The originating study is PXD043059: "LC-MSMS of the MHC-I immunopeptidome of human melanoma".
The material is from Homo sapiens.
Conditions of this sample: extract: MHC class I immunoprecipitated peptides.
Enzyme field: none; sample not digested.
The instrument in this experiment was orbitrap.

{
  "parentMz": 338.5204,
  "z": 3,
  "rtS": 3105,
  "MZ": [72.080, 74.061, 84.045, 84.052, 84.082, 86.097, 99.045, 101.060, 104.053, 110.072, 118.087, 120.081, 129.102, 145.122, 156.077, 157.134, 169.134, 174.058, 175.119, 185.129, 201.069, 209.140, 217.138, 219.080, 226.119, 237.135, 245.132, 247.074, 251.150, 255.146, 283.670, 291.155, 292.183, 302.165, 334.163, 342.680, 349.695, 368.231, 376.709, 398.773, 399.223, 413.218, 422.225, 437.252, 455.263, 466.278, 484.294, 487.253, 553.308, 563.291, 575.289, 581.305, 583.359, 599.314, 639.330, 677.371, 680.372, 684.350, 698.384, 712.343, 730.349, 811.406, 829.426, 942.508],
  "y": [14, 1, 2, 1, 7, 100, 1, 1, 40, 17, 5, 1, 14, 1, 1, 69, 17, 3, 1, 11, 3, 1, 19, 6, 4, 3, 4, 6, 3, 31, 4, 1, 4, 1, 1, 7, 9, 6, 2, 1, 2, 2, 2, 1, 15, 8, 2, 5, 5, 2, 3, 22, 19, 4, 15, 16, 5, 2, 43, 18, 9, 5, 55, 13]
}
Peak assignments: y1 118.087, y2 255.146, y3 368.231, y4 455.263, y5 583.359, y5^2 292.183, y6 698.384, y6^2 349.695, y7 829.426, y8 942.508, b2 185.129, y2-18 237.135, y4-18 437.252, y5-17^2 283.670, y6-18 680.372, a2 157.134, internal-LM-28 217.138, internal-MD-28 219.080, internal-LM 245.132, internal-MD 247.074, internal-LH 251.150, internal-KSLH 466.278, immonium V 72.080, immonium K-17 84.082, immonium L/I 86.097, immonium M 104.053, immonium H 110.072
Best hit: ALMDKSLHV [0.99]
Theoretical neutral mass: 1012.5376 Da
Error: +1.8 ppm
Intensity explained: 74%
Bond coverage: 8 of 8
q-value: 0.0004